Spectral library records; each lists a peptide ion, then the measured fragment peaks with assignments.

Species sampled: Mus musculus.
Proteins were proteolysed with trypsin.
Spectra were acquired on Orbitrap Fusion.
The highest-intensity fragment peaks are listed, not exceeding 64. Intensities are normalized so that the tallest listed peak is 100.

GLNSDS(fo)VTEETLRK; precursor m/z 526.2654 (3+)
120.081:12
129.102:33 [y1-H2O+]
136.076:12
143.118:100 [a2+]
157.061:7
171.113:19 [b2+]
174.087:11
175.119:25
183.114:7
185.054:7
199.181:42
202.082:14
227.176:11
228.133:7
231.095:8
272.088:13
284.126:8
317.109:9 [int NSD]
369.103:11
415.101:8
435.238:23
438.743:8 [y7++]
468.175:7
495.243:7
516.766:8
517.343:12 [y4+]
545.790:11 [y9++]
603.305:8 [y10++]
612.323:15
617.342:18
621.810:7
639.296:9
646.386:22 [y5+]
646.821:11 [y11++]
669.342:46
674.326:14
674.831:21
675.319:13
678.314:7
682.693:7
695.326:33 [y12-NH3++]
703.841:11 [y12++]
724.359:7
733.386:11
748.387:14
761.074:7
775.432:37 [y6+]
806.349:10
819.383:8
824.352:57
876.478:71 [y7+]
933.413:7
937.444:18
948.960:7
975.542:9 [y8+]
976.531:7
1090.573:11 [y9+]
1187.618:7
1205.603:12 [y10+]
1206.590:12
1285.400:7
1297.750:7
1308.459:7
1411.146:7
How sure: 90%

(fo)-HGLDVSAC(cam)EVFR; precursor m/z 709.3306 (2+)
120.081:15 [immonium F]
129.102:32
141.320:10
166.061:36 [b1+]
173.473:27
175.119:23 [y1+]
190.258:9
195.088:15 [a2+]
203.602:9
205.072:12 [b2-H2O+]
223.082:80 [b2+]
235.109:13
242.150:12
249.126:11
285.155:18
304.038:10
308.172:19 [a3+]
313.152:29
322.187:11 [y2+]
336.166:14 [b3+]
357.420:10
361.495:9
384.187:28
401.172:10
421.249:13 [y3+]
433.185:22 [b4-H2O+]
451.190:61 [b4+]
485.181:9
522.268:18
597.299:28
602.842:10
602.962:11
678.363:14
684.351:10
695.335:23
700.323:100 [prec-H2O++]
700.840:15
722.415:22
781.376:23 [y6+]
827.924:10
860.680:9
868.399:85 [y7+]
920.517:15
967.468:63 [y8+]
969.468:19
978.005:11
1005.636:13
1082.488:82 [y9+]
1110.748:10
1121.710:10
1195.572:21 [y10+]
1197.549:12
1252.597:40 [y11+]
1254.613:11
1262.597:12
1410.981:11
How sure: 90%